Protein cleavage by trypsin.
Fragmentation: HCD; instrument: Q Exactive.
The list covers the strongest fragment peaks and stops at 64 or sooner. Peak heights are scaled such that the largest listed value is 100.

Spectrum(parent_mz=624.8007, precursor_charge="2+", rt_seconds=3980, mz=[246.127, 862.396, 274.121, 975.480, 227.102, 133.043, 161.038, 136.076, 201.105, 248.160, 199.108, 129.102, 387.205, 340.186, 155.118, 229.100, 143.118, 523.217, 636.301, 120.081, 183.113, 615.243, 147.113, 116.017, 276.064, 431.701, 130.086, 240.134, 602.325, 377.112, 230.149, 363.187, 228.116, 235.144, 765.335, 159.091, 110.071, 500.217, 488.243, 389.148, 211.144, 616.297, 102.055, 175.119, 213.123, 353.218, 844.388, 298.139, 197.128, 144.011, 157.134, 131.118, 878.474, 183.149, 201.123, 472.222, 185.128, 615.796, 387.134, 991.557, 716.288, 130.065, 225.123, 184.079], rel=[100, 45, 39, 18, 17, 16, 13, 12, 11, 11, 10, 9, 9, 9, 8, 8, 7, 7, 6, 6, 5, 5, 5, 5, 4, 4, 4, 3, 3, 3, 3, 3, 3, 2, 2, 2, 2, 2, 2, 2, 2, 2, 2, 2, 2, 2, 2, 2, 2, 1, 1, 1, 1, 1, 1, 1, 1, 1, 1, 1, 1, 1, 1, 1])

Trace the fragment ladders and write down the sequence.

Precursor m/z 624.8007, charge 2+, neutral mass 1247.587 Da.

y series | from C-terminus | start H2O + H+ (19.018):
y1 147.113: +128.095 = K
y2 248.160: +101.047 = T
y3 363.187: +115.027 = D
y4 523.217: +160.030 = C(+57.02)
y5 636.301: +113.084 = L/I
y7 862.396: +226.095 = a gap (could be E + P, in either order)
y8 975.480: +113.084 = L/I
Between the last y ion and the whole peptide (MH+): 273.11 = a gap (could be C(+57.02) + L/I, or S + W, in either order)

b ions, from the N-terminus, starting at a proton (1.007):
b2 274.121: +273.114 = a gap (could be C(+57.02) + L/I, or S + W, in either order)
b3 387.205: +113.084 = L/I

What the steps support is <273.114>L<226.095>LC[+57.0215]DTK; they leave the rest open. Leu and Ile weigh the same, so both are written L.

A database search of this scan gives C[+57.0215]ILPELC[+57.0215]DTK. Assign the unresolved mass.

- C[+57.0215]I: calculated 273.115, observed 273.114
- PE: calculated 226.095, observed 226.095
Whole peptide: calculated 1247.589 Da, measured 1247.587.

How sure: near certain
Fragment assignments: y1 = 147.113; y2 = 248.160; y3 = 363.187; y4 = 523.217; y5 = 636.301; y7 = 862.396; y7++ = 431.701; y8 = 975.480; y8++ = 488.243; b2 = 274.121; b3 = 387.205; y1-H2O = 129.102; y1-NH3 = 130.086; y2-H2O = 230.149; y7-H2O = 844.388; a1 = 133.043; a2 = 246.127; precursor-H2O++ = 615.796; int(LP-CO) = 183.149; int(PE-CO) = 199.108; int(LP) = 211.144; int(PE) = 227.102; int(C[+57.0215]D) = 276.064; int(LPE) = 340.186; int(C[+57.0215]DT) = 377.112; int(LC[+57.0215]D) = 389.148; int(PELC[+57.0215]) = 500.217; int(PELC[+57.0215]D) = 615.243; int(PELC[+57.0215]DT) = 716.288; Imm-E = 102.055; precursor-H2O++ 13C = 616.297